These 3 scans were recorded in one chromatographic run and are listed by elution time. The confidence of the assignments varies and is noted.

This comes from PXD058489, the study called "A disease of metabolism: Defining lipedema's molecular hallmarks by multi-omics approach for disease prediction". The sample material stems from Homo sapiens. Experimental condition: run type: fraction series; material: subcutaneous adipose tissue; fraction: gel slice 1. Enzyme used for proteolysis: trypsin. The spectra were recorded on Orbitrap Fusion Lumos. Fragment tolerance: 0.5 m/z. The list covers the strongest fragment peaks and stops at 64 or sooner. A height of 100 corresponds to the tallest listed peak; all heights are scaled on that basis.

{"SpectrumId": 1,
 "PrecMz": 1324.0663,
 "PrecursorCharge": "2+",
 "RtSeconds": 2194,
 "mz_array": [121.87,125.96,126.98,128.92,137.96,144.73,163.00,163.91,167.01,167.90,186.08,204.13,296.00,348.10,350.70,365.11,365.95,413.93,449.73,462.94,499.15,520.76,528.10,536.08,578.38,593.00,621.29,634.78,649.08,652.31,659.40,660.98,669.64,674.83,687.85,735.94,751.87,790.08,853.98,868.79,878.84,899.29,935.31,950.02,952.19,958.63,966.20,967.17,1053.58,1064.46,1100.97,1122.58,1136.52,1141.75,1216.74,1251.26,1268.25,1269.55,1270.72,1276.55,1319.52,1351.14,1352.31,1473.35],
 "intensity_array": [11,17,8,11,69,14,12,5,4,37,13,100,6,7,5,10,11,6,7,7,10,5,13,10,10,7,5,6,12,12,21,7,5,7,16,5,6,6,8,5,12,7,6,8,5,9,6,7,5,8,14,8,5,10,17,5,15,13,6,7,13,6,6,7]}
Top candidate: unidentified

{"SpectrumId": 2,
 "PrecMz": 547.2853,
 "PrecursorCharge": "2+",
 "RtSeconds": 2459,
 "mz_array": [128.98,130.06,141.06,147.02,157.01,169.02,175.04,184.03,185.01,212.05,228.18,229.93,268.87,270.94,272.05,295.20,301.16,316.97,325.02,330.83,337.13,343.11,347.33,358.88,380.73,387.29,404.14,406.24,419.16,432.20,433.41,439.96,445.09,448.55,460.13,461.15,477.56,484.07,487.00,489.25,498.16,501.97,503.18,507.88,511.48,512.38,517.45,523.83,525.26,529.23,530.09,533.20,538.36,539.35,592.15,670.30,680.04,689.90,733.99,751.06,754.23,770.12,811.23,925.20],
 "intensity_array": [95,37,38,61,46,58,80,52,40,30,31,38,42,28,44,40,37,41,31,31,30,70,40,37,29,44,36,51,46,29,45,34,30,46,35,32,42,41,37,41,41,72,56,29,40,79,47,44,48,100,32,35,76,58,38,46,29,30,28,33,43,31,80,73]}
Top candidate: APNGPEANPVK
P(correct): 0.80
Interpreted peaks:
128.98: y1-18
141.06: a2
147.02: y1
169.02: b2
343.11: y3
406.24: y8^2
538.36: precursor-18^2
754.23: y7
811.23: y8

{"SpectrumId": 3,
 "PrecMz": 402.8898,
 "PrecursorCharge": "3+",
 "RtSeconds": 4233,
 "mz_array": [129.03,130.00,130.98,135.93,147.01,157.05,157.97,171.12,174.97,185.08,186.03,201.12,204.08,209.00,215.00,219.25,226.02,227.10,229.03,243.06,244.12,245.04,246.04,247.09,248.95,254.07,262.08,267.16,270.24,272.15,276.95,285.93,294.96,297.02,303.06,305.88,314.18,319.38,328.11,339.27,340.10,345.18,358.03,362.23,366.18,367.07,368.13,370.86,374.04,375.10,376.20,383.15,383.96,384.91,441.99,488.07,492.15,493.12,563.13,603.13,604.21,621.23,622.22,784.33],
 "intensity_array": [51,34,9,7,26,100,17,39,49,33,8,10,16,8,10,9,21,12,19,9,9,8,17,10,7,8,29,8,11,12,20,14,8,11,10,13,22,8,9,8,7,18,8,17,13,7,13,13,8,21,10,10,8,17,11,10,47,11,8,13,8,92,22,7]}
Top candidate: unidentified